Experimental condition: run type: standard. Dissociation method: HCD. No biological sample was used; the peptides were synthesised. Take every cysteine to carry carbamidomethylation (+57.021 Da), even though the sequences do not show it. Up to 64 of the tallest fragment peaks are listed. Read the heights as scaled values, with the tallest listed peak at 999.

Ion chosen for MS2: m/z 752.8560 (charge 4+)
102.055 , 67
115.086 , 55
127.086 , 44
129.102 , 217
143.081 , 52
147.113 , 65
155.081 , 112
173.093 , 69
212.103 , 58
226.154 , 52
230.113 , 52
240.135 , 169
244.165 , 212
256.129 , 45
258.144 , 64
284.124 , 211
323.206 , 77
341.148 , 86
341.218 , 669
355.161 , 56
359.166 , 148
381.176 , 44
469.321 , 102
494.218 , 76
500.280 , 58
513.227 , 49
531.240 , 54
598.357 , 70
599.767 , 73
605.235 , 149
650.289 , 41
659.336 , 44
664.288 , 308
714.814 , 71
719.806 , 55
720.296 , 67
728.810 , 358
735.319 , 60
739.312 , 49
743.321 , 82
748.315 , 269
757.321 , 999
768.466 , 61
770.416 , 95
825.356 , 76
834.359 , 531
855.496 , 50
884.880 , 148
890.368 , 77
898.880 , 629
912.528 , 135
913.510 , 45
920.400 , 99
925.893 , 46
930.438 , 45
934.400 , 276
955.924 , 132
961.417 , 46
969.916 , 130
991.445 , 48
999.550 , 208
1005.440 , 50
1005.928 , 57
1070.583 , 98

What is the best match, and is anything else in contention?
  RSDMDRPEGPGEEGPGEAAASGSGLEKPPK	99%

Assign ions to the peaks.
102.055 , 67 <imm(E)>
115.086 , 55 <int. AA-CO>
127.086 , 44 <int. GP-CO>
129.102 , 217 <y1-H2O>
143.081 , 52 <int. AA>
147.113 , 65 <y1>
155.081 , 112 <int. GP>
173.093 , 69 <?>
212.103 , 58 <int. GPG>
226.154 , 52 <y2-H2O>
230.113 , 52 <int. AAS>
240.135 , 169 <int. EK-H2O>
244.165 , 212 <y2>
256.129 , 45 <?>
258.144 , 64 <int. EK>
284.124 , 211 <int. PEG>
323.206 , 77 <y3-H2O>
341.148 , 86 <int. EGPG>
341.218 , 669 <y3>
355.161 , 56 <int. PGEA>
359.166 , 148 <b3>
381.176 , 44 <b6 2+>
469.321 , 102 <?>
494.218 , 76 <b8 2+>
500.280 , 58 <y10 2+>
513.227 , 49 <?>
531.240 , 54 <?>
598.357 , 70 <y5>
599.767 , 73 <b11 2+>
605.235 , 149 <b5>
650.289 , 41 <?>
659.336 , 44 <?>
664.288 , 308 <b12 2+>
714.814 , 71 <?>
719.806 , 55 <b13-H2O 2+>
720.296 , 67 <b13-NH3 2+>
728.810 , 358 <b13 2+>
735.319 , 60 <?>
739.312 , 49 <?>
743.321 , 82 <b6-H2O>
748.315 , 269 <b14-H2O 2+>
757.321 , 999 <b14 2+>
768.466 , 61 <y7>
770.416 , 95 <?>
825.356 , 76 <b16-H2O 2+>
834.359 , 531 <b16 2+>
855.496 , 50 <y8>
884.880 , 148 <?>
890.368 , 77 <b17-NH3 2+>
898.880 , 629 <b17 2+>
912.528 , 135 <?>
913.510 , 45 <?>
920.400 , 99 <?>
925.893 , 46 <b18-NH3 2+>
930.438 , 45 <?>
934.400 , 276 <b18 2+>
955.924 , 132 <?>
961.417 , 46 <?>
969.916 , 130 <b19 2+>
991.445 , 48 <?>
999.550 , 208 <y10>
1005.440 , 50 <b20 2+>
1005.928 , 57 <?>
1070.583 , 98 <y11>